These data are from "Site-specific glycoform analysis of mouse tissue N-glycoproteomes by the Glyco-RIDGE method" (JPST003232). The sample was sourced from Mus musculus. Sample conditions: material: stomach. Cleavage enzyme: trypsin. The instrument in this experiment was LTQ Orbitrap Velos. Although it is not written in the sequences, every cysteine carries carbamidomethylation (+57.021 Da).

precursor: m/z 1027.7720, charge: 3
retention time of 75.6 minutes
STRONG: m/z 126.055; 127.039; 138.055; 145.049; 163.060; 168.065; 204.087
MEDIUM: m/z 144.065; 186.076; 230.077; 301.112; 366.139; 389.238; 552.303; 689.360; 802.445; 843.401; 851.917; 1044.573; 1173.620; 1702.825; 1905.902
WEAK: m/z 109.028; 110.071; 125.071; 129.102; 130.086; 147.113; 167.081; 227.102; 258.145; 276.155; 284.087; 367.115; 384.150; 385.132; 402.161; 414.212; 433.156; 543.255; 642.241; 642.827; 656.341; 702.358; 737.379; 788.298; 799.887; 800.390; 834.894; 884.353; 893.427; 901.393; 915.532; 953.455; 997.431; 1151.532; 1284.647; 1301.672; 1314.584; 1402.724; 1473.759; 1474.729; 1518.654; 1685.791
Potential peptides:
1. DN[Glycan:HexNAc2Hex6]ATQEEILHYLEK, 0.90
Mods: an N-glycan of composition HexNAc2Hex6 on N2
Error: -0.8 ppm
Backbone bonds with an ion: 12 of 13
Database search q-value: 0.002
Precursor neutral mass: 3080.294 Da
Stretches of unproven order: D1-N2
Peak assignments: 110.071: H immonium, 129.102: y1-H2O, 130.086: y1-NH3, 138.055: HexNAc fragment, 144.065: HexNAc fragment, 147.113: y1, 168.065: HexNAc-2H2O, 186.076: HexNAc-H2O, 204.087: HexNAc, 230.077: b2, 258.145: y2-H2O, 276.155: y2, 284.087: b3-NH3, 301.112: b3, 366.139: HexHexNAc, 384.150: b4-H2O, 385.132: b4-NH3, 389.238: y3, 402.161: b4, 414.212: int LHY, 543.255: int HYLE, 552.303: y4, 642.241: b6-NH3, 642.827: y10-NH3^2, 689.360: y5, 737.379: y12^2, 788.298: b7, 802.445: y6, 851.917: Y0^2, 884.353: b8-NH3, 901.393: b8, 915.532: y7, 953.455: Y1^2, 1044.573: y8, 1151.532: b10, 1173.620: y9, 1284.647: y10-NH3, 1301.672: y10, 1314.584: b11, 1402.724: y11, 1473.759: y12, 1702.825: Y0, 1905.902: Y1